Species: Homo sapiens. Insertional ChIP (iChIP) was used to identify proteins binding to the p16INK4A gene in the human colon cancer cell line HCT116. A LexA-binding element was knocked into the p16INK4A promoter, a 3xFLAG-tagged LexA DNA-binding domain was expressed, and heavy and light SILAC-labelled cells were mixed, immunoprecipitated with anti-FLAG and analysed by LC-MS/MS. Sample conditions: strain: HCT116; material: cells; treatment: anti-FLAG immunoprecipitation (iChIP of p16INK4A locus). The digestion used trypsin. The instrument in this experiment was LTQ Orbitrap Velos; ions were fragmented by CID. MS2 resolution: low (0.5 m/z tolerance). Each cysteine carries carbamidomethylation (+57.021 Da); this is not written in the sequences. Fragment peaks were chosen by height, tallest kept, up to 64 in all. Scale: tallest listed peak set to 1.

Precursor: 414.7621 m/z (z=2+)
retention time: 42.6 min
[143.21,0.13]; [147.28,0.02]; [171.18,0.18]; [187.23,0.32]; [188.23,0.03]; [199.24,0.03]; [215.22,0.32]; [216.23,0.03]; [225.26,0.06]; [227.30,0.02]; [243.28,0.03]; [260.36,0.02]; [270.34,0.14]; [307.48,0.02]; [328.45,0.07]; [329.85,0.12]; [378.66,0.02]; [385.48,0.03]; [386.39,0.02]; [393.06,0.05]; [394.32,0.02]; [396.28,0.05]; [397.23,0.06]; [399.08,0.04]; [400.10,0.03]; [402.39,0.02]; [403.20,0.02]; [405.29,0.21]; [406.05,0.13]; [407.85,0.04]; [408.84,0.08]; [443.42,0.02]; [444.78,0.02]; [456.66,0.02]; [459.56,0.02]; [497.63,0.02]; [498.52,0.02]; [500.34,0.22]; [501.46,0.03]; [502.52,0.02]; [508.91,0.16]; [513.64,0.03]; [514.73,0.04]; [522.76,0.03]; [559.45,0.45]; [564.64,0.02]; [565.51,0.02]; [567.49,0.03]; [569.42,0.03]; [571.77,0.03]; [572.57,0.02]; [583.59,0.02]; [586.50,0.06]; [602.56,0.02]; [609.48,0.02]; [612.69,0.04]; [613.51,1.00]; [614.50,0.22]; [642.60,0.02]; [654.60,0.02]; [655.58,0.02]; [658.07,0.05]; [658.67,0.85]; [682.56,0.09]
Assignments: a2 143.21; y1 147.28; b2 171.18; b3 270.34; y6(2+) 329.85; y5 559.45; b6 569.42; y6 658.67; b7 682.56
ID: GLVGEIIK - 90%
Monoisotopic mass: 827.5117 Da
Bonds covered: 4 of 7
Stretches of unproven order: G1-L2, G4-I6